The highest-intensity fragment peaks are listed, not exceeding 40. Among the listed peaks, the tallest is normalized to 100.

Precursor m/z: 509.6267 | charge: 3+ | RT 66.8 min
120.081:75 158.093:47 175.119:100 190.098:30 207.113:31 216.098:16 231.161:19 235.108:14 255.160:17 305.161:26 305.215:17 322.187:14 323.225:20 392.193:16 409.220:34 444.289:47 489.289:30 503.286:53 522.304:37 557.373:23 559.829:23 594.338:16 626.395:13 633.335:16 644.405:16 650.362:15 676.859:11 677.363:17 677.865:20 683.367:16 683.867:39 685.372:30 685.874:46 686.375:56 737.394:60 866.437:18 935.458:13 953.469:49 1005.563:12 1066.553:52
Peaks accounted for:
175.119: y1
322.187: y2
409.220: y3
522.304: y4
650.362: y5
737.394: y6
866.437: y7
953.469: y8
1066.553: y9
231.161: b1++
1005.563: b6
503.286: b6++
559.829: b7++
158.093: y1-NH3
305.161: y2-NH3
392.193: y3-NH3
633.335: y5-NH3
935.458: y8-H2O
557.373: b2-NH3
644.405: b3-NH3
594.338: b8-H2O++
207.113: internal-SF-CO
216.098: internal-SQ
235.108: internal-SF
120.081: immonium F
305.215: whole tag
Suggested sequence: [TMTpro]-RLSESQLSFR (99%)
Elemental formula: C60[13C]7H112N18[15N]2O20 | Calculated mass: 1525.8537 Da | Mass error: +3.0 ppm | Bond coverage: 9 of 9 | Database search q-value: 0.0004 | Source protein: RNA-binding protein 14 (Rbm14, Q8C2Q3) | Neutral mass: 1525.858 Da | Order not fixed by the main ion series: none

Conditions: The sample originates from Mus musculus. The sample: run type: fraction series; material: leukemia cells from xenograft; health: CRLF2-rearranged Ph-like B-cell acute lymphoblastic leukemia; treatment: ruxolitinib in vivo; extract: TiO2 phosphopeptide enrichment; mixed channels: ruxolitinib 0, 3, 7, 28, 56 days in two xenograft models; fraction: 19. The proteins were cleaved with trypsin. Spectra from Q Exactive HF, fragmentation method HCD.